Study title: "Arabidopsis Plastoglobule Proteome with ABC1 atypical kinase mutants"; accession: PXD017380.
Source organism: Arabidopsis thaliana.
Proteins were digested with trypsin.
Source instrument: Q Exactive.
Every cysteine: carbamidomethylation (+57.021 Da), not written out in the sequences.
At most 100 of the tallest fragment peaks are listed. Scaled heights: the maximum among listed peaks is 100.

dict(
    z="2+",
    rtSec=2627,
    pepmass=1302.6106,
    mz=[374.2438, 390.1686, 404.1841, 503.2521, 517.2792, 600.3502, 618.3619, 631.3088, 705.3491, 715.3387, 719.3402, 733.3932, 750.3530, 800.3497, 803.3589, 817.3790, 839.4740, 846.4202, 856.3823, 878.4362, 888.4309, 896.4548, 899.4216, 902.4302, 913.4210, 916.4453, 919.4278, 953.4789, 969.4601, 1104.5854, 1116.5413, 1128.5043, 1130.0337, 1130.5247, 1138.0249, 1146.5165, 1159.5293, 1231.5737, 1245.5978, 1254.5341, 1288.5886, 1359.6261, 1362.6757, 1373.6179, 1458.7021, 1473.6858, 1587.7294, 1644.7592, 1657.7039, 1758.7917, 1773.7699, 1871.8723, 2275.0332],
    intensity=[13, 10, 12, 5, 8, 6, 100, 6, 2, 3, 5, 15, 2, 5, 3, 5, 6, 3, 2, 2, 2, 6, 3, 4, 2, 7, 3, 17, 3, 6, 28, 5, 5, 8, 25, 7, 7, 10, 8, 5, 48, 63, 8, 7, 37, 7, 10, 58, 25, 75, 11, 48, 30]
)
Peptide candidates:
1. SEIPE(+14.02)YLNGEVAGDYGYDPFGLGK (highly likely)
Precursor mass error: -0.0 ppm
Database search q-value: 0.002
Precursor neutral mass: 2603.207 Da
Residues whose order the peaks leave open: S1-I3, P4-Y6, P19-F20, G21-K24
Fragment assignments:
m/z 618.3619: y6
m/z 1758.7917: y17
m/z 1359.6261: y13
m/z 1644.7592: y16
m/z 1871.8723: y18
m/z 1288.5886: y12
m/z 1458.7021: y14
m/z 2275.0332: y21
m/z 1116.5413: y10
m/z 1138.0249: y21^2+
m/z 953.4789: y9
m/z 733.3932: y7
m/z 374.2438: y4
m/z 404.1841: int. PE(+14.02)Y
m/z 1231.5737: y11
m/z 1587.7294: y15
m/z 1245.5978: b11
m/z 1146.5165: b10
m/z 896.4548: y8
m/z 631.3088: int. PE(+14.02)YLN
m/z 1128.5043: b10-H2O
m/z 715.3387: b6-H2O
m/z 846.4202: b7
m/z 878.4362: y8-H2O